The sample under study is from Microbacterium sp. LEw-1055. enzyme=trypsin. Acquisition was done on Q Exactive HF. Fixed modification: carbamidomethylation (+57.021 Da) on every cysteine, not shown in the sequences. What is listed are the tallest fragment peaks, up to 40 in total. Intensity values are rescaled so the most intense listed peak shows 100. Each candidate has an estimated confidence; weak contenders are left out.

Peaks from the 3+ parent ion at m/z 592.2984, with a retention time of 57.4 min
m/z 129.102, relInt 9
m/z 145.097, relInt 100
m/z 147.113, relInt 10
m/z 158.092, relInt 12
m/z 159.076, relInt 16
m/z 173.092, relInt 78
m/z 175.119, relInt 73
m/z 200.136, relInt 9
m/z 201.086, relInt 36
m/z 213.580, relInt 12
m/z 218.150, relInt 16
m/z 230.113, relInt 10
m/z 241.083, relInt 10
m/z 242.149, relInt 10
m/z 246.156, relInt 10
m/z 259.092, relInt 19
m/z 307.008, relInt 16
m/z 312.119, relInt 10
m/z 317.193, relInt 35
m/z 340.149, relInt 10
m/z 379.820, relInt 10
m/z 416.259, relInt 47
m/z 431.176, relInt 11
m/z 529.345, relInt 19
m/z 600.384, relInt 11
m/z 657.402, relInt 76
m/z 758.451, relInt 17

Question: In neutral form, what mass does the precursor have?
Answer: Evaluating 3 × (m/z − 1.00728) gives 1773.873 Da.

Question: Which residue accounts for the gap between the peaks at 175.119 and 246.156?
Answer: A residue mass of 71.037, that of alanine (A), matches the observed gap of 71.037.

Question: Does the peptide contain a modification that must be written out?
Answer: No reportable modification.

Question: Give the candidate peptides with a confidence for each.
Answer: TAEEVEAEGTTGALVAAR (prob. 0.99)

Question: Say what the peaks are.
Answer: a_2 = 145.097 | b_2 = 173.092 | y_7 = 657.402 | y_1 = 175.119 | y_4 = 416.259 | internal AE = 201.086 | y_3 = 317.193 | internal EE = 259.092 | y_5 = 529.345 | y_8 = 758.451 | internal GT = 159.076 | y_1-17 = 158.092 | b_4 = 431.176 | y_6 = 600.384 | internal EE-18 = 241.083 | internal TGA = 230.113 | internal GAL = 242.149 | y_2 = 246.156

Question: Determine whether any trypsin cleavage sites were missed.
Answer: Count: 0.

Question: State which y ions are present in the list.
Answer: y1, y2, y3, y4, y5, y6, y7 and y8.

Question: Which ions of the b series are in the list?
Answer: b2 and b4.

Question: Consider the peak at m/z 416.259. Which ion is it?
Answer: m/z 416.259: y_4, the last 4 residues (VAAR), charge 1+.